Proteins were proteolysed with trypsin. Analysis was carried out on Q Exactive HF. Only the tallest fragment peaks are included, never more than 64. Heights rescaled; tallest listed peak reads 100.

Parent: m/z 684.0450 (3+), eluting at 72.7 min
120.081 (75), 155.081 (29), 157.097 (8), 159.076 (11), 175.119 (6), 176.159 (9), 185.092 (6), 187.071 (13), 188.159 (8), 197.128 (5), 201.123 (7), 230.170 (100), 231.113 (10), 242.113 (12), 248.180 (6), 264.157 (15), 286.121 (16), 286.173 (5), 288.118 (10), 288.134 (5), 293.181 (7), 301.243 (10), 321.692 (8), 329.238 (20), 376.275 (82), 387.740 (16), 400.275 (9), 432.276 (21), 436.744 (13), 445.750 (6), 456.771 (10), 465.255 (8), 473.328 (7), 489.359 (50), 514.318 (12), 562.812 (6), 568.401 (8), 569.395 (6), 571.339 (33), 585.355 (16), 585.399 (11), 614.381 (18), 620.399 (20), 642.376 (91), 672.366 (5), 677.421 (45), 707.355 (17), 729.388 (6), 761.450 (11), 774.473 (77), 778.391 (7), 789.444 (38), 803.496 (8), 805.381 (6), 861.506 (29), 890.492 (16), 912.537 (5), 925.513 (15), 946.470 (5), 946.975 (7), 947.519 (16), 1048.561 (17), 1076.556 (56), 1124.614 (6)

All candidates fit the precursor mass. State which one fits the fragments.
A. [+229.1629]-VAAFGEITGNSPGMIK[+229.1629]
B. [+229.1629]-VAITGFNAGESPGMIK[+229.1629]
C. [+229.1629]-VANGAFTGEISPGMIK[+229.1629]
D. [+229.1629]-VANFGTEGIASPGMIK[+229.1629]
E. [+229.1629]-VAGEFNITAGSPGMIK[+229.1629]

Option C, [+229.1629]-VANGAFTGEISPGMIK[+229.1629].

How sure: 99%
Identified fragments: 230.170 is tag ion | 642.376 is b5 | 376.275 is y1 | 774.473 is y5 | 120.081 is imm F | 1076.556 is b9 | 489.359 is y2 | 677.421 is y4 | 789.444 is b6 | 571.339 is b4 | 861.506 is y6 | 155.081 is int PG | 329.238 is b1 | 620.399 is y3 | 614.381 is a5 | 1048.561 is a9 | 286.121 is int PGM | 947.519 is b8 | 890.492 is b7 | 387.740 is y5 2+ | 187.071 is int GE | 514.318 is b3 | 242.113 is int SPG | 159.076 is int TG | 761.450 is a6 | 301.243 is a1 | 288.118 is int TGE | 400.275 is b2 | 157.097 is int SP-CO | 201.123 is int IS | 185.092 is int SP